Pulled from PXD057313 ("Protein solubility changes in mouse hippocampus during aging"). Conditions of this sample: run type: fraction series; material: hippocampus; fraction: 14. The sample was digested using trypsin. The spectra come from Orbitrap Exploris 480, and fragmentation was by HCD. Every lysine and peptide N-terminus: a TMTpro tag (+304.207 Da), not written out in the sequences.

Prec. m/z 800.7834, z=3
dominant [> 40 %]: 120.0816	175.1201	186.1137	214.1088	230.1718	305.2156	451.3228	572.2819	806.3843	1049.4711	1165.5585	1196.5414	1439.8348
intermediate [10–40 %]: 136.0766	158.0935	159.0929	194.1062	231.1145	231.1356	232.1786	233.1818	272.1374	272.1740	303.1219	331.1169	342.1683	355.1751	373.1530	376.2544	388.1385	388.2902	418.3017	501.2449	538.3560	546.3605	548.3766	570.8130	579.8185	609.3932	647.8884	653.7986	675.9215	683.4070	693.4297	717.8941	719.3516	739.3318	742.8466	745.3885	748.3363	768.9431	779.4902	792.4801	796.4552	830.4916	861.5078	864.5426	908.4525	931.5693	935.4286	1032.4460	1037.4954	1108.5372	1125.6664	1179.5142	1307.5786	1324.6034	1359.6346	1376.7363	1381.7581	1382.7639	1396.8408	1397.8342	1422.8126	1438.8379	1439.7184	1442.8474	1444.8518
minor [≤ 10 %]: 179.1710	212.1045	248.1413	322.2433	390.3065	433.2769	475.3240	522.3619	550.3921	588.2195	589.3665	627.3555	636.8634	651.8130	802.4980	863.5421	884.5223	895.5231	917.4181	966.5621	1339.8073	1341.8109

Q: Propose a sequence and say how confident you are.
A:
- AVAFHPSGSLYAVGSNSK | 0.99

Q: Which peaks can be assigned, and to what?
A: 451.3228 is y1, 538.3560 is y2, 796.4552 is y5, 895.5231 is y6, 966.5621 is y7, 376.2544 is b1, 475.3240 is b2, 546.3605 is b3, 693.4297 is b4, 830.4916 is b5, 579.8185 is b9(2+), 717.8941 is b11(2+), 570.8130 is b9-H2O(2+), 627.3555 is b10-H2O(2+), 802.4980 is a5, 120.0816 is F immonium, 136.0766 is Y immonium, 305.2156 is whole tag

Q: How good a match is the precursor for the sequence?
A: The error is +7.9 ppm relative to the theoretical m/z of 800.7771.